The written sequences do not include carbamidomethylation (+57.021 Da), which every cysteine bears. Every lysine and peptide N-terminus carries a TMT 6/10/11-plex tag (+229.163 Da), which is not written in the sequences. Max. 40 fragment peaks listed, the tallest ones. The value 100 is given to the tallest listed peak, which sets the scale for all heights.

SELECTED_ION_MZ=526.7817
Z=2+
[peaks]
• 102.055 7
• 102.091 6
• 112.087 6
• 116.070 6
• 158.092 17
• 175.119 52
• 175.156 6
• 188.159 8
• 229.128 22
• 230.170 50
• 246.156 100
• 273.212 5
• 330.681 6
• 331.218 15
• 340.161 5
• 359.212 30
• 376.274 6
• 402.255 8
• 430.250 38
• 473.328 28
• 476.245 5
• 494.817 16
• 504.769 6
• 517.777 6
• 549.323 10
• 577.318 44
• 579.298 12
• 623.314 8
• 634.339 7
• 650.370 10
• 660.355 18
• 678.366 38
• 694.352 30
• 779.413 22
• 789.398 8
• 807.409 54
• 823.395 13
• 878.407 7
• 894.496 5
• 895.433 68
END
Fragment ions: Imm-E = 102.055, Imm-R-NH3 = 112.087, y1-NH3 = 158.092, y1 = 175.119, y2-NH3 = 229.128, tag ion = 230.170, y2 = 246.156, a1 = 331.218, b1 = 359.212, a2 = 402.255, b2 = 430.250, y4 = 476.245, precursor-H2O^2 = 517.777, a3 = 549.323, b3 = 577.318, y5 = 623.314, a4 = 650.370, b4-H2O = 660.355, b4 = 678.366, y6 = 694.352, a5 = 779.413, b5-H2O = 789.398, b5 = 807.409
Plausible peptides:
#1 EAFTEAR, secure
Modifications: only the fixed ones | Chemical formula: C43[13C]4H74N11[15N]O15 | Monoisotopic mass: 1051.5501 Da | Error: -1.2 ppm | Explained intensity: 74% | Bond coverage: 6 of 6 | From protein: Integrin alpha-1 (Itga1, Q3V3R4) | Protein positions: 260-266 | Species: Mus musculus | Neutral mass: 1051.549 Da

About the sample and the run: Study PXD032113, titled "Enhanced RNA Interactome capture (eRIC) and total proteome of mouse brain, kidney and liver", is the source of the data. Sampled organism(s): Mus musculus. Sample details: strain: C57BL/6J; genotype: wild type. Protein cleavage by trypsin. What were the spectra measured on? Orbitrap Fusion Lumos.